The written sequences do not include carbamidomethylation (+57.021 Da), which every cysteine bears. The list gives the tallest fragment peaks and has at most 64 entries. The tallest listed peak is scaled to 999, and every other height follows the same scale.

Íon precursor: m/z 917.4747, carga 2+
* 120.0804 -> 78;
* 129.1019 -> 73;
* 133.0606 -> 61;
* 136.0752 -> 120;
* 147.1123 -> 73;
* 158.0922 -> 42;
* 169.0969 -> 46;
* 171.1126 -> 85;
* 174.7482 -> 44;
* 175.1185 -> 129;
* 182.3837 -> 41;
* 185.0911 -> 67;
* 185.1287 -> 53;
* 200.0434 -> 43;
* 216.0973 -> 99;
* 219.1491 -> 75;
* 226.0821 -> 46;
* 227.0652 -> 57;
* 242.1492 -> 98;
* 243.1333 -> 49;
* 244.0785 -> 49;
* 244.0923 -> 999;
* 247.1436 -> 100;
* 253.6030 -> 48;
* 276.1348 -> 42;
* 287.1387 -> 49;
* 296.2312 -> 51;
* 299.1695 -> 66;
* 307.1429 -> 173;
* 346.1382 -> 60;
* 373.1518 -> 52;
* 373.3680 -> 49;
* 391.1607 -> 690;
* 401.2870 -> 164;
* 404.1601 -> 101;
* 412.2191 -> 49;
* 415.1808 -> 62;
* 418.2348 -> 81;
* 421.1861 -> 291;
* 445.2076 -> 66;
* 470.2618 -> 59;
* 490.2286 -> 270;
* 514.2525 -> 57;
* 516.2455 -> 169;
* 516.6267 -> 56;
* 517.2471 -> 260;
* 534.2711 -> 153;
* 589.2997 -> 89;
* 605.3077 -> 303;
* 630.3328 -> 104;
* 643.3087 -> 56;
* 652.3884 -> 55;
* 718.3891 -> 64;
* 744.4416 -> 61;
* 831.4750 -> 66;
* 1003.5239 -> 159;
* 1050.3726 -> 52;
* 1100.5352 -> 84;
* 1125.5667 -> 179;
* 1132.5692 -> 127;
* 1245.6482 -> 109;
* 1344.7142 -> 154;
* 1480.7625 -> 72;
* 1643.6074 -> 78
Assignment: DQFVVIEGDLLAINCK
Confidence in the match: 0.99
Not ruled out: none
Formula: C81H132N20O26S | Share of listed intensity explained: 66% | Backbone bonds with an ion: 13 of 15 | Order not shown by the fragments: D1-Q2, G8-D9
What each peak is: 120.0804 Imm-F, 129.1019 y1-H2O, 147.1123 y1, 185.1287 internal-LA, 216.0973 a2, 219.1491 internal-FV-CO, 226.0821 b2-H2O, 227.0652 b2-NH3, 243.1333 internal-IE, 244.0923 b2, 247.1436 internal-FV, 276.1348 internal-QF, 299.1695 internal-AIN, 307.1429 y2, 373.1518 b3-H2O, 391.1607 b3, 404.1601 y3-NH3, 415.1808 internal-IEGD, 421.1861 y3, 490.2286 b4, 517.2471 y4-NH3, 534.2711 y4, 589.2997 b5, 605.3077 y5, 718.3891 y6, 831.4750 y7, 1003.5239 y9, 1132.5692 y10, 1245.6482 y11, 1344.7142 y12

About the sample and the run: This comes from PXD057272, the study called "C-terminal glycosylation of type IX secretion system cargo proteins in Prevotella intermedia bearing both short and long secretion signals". Sample origin: Prevotella intermedia ATCC 25611 = DSM 20706. Sample details: strain: ATCC 25611; medium: brain-heart infusion and tryptic soy broth with hemin, vitamin K and cysteine; time: 24 h growth. Protease used: trypsin. Run on Orbitrap Fusion Lumos.